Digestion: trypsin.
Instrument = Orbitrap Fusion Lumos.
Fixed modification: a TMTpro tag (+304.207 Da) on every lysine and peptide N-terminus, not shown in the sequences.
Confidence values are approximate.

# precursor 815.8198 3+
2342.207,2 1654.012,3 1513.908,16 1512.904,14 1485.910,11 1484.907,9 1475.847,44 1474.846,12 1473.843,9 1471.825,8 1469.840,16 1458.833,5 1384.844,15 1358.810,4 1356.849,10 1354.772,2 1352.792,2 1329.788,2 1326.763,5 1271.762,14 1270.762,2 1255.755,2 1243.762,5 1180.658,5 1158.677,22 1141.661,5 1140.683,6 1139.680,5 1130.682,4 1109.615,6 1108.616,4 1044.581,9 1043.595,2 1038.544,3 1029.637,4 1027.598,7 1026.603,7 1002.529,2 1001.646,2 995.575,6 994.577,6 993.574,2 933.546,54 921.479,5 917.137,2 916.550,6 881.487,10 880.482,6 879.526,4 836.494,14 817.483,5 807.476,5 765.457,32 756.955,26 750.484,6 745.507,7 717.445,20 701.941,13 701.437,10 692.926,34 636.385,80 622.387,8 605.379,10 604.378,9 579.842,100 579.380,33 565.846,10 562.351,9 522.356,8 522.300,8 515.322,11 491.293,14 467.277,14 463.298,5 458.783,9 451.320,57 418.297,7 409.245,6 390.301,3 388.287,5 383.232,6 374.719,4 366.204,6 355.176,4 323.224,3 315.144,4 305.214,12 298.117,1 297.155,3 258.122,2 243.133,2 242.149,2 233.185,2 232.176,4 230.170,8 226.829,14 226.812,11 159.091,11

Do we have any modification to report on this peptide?
Nope.

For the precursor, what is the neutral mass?
2444.438 Da, found by subtracting 1.00728 from the m/z and multiplying the difference by 3.

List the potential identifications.
RLNEVIELLQPAWQK
Est. probability: 0.98

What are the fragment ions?
| m/z | ion |
|---|---|
| 451.320 | y1+ |
| 579.380 | y2+ |
| 765.457 | y3+ |
| 383.232 | y3++ |
| 836.494 | y4+ |
| 933.546 | y5+ |
| 467.277 | y5++ |
| 817.483 | b4+ |
| 409.245 | b4++ |
| 916.550 | b5+ |
| 458.783 | b5++ |
| 1029.637 | b6+ |
| 515.322 | b6++ |
| 1158.677 | b7+ |
| 579.842 | b7++ |
| 1271.762 | b8+ |
| 636.385 | b8++ |
| 1384.844 | b9+ |
| 692.926 | b9++ |
| 1512.904 | b10+ |
| 756.955 | b10++ |
| 562.351 | y2-NH3+ |
| 374.719 | y3-NH3++ |
| 1044.581 | y6-NH3+ |
| 1141.661 | b7-NH3+ |
| 1001.646 | a6+ |
| 1130.682 | a7+ |
| 1243.762 | a8+ |
| 1356.849 | a9+ |
| 1484.907 | a10+ |
| 242.149 | int LQ |
| 243.133 | int IE |
| 258.122 | int AW |
| 297.155 | int QPA |
| 315.144 | int WQ |
| 355.176 | int PAW |
| 159.091 | imm(W) |
| 305.214 | intact tag |
| 1485.910 | a10+ isotope |
| 1513.908 | b10+ isotope |

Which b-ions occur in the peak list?
b4, b5, b6, b7, b8, b9 and b10.

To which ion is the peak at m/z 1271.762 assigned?
What appears at m/z 1271.762 is b8+, namely the first 8 residues (RLNEVIEL), charge 1+.

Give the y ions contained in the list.
y1, y2, y3, y4 and y5.